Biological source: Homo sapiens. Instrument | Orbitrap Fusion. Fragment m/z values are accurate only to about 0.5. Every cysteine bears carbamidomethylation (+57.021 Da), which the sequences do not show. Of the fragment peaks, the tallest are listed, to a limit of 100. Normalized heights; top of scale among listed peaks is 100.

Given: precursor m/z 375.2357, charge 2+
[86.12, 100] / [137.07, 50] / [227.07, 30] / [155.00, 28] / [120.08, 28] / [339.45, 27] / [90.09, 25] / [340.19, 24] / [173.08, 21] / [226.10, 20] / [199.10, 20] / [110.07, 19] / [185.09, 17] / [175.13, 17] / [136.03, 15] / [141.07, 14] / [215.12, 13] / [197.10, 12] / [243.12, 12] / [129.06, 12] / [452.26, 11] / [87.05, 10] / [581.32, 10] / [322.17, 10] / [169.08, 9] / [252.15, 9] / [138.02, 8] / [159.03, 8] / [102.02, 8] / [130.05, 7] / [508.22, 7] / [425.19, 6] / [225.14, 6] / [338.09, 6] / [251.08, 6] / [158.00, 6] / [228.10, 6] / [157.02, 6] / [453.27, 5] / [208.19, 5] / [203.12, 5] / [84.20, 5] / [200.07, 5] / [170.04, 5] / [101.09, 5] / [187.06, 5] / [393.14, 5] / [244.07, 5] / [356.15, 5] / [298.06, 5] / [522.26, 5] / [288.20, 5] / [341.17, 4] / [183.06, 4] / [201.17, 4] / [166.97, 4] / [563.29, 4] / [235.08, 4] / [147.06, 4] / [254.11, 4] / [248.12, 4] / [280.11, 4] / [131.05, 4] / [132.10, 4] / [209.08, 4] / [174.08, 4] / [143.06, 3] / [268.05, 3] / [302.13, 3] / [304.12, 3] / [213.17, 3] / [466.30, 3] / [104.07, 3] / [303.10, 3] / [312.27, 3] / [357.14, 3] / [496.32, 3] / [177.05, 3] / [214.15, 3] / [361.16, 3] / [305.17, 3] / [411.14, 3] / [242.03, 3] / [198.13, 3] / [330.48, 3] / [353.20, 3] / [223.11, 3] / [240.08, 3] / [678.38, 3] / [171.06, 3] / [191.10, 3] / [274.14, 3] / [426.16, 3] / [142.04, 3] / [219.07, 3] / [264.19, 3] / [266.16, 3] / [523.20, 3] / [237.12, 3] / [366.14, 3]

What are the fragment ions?
m/z 86.12: Imm-L/I
m/z 137.07: y1-H2O
m/z 155.00: y1
m/z 226.10: y2
m/z 141.07: a2
m/z 452.26: y4
m/z 581.32: y5
m/z 322.17: y3-NH3
m/z 169.08: b2
m/z 393.14: b4-H2O
m/z 298.06: b3
m/z 563.29: y5-H2O
m/z 280.11: b3-H2O
m/z 411.14: b4
m/z 678.38: y6

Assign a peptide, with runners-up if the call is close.
APELLAK[+8.0142]
Assignment confidence: 99%

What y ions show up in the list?
y1, y2, y4, y5 and y6.